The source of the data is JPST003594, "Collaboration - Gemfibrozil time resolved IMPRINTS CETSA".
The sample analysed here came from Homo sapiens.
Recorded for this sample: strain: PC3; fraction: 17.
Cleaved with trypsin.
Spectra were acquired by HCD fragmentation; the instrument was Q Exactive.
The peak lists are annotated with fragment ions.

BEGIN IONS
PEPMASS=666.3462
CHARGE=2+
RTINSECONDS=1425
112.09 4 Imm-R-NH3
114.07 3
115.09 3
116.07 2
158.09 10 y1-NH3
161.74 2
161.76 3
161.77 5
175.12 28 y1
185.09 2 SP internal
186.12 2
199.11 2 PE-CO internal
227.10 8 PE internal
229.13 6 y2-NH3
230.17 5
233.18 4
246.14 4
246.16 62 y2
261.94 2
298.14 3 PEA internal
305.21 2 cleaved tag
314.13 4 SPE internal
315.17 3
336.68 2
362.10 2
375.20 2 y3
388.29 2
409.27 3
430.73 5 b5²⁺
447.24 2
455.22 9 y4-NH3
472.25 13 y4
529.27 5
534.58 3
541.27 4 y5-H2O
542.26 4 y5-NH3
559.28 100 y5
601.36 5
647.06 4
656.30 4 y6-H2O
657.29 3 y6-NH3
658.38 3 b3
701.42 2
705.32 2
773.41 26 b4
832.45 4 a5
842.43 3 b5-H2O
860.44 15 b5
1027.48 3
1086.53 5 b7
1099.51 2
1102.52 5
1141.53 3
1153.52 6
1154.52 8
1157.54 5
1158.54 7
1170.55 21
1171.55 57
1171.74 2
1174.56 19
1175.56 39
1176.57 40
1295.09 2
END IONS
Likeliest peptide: (+304.21)-SH(+15.99)LDSPEAR
Reliability: favoured, 70%
Measured neutral mass: 1330.678 Da